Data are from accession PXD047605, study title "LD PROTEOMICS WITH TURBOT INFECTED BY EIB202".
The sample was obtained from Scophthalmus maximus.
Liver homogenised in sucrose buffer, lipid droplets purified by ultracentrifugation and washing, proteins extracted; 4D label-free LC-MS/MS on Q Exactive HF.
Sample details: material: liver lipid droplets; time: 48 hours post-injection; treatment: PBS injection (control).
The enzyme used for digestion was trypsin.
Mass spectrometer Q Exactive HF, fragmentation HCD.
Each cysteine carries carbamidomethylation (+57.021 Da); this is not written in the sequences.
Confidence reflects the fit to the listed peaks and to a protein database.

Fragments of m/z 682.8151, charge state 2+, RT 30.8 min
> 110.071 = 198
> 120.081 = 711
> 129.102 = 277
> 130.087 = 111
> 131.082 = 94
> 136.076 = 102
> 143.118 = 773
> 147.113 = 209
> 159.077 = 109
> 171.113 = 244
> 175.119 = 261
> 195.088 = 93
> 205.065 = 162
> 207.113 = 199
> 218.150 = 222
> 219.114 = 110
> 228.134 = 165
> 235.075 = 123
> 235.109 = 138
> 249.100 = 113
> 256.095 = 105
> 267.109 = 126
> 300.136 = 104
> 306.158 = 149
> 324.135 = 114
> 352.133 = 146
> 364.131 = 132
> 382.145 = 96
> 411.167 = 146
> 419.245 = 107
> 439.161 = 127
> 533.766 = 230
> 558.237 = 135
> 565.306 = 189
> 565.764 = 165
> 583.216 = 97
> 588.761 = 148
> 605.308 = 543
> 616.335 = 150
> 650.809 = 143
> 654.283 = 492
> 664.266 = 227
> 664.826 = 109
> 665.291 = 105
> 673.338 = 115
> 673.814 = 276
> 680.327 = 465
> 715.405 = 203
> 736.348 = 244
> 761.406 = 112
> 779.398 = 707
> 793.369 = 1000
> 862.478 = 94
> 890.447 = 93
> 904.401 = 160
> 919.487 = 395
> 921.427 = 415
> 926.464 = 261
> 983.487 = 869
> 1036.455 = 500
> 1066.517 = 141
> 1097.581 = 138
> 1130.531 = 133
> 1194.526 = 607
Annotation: 175.119 (y(1) +R); 306.158 (y(2) +M); 419.245 (y(3) +I); 605.308 (y(5) +GE); 736.348 (y(6) +M); 793.369 (y(7) +G); 921.427 (y(8) +Q); 1036.455 (y(9) +D); 1194.526 (y(11) +GT); 171.113 (b(2) +GI); 228.134 (b(3) +G); 904.401 (y(8)-NH3); 588.761 (y(11)-H2O^2); 143.118 (a(2)); 673.814 (precursor-H2O^2)
Call: GIGTDQGMGEIMR
P(correct): 99%
Mods: none | Elemental formula: C54H93N17O20S2 | Monoisotopic mass: 1363.6224 Da | Error: -5.0 ppm | Intensity explained: 36% | Bonds covered: 10 of 12 | Precursor neutral mass: 1363.616 Da